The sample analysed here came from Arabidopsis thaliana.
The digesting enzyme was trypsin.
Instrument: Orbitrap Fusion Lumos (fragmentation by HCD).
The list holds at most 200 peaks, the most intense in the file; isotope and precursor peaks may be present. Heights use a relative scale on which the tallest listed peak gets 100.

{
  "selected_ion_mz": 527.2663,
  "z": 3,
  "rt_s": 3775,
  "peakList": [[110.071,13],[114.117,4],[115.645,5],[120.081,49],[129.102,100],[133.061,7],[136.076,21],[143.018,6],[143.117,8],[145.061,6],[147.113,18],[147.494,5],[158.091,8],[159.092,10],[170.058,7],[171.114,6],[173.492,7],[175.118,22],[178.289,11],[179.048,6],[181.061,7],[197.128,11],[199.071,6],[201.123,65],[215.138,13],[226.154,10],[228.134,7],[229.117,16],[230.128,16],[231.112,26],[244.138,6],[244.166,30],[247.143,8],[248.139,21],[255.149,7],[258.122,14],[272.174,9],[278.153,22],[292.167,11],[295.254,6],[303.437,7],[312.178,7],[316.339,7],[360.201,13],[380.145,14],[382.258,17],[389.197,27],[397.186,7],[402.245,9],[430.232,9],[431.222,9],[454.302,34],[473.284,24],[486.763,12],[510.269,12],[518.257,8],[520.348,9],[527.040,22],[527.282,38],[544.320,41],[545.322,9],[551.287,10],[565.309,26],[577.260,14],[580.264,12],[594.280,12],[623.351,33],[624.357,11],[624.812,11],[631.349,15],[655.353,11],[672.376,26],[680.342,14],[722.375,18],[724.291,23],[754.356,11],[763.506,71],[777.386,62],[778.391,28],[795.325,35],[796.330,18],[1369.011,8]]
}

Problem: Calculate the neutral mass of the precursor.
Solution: The expression (m/z − 1.00728) × 3 evaluates to 1578.777 Da.

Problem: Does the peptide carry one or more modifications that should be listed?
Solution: Modifications to report: none.

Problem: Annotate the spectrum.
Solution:
110.071 → imm. H
158.091 → y_1-17
175.118 → y_1
360.201 → y_3
473.284 → y_4
544.320 → y_5
545.322 → y_5 isotope
655.353 → y_6-17
672.376 → y_6
724.291 → b_7
795.325 → b_8
796.330 → b_8 isotope

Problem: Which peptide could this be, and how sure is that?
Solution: EEDHAAAALQALQGR, probability 99%

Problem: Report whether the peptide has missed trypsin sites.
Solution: None.

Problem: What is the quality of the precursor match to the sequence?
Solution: That is an error of +1.3 ppm, since the calculated m/z is 527.2656.

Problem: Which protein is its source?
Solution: Splicing factor U2af small subunit B (U2AF35B, Q9FMY5), residues 118 to 132.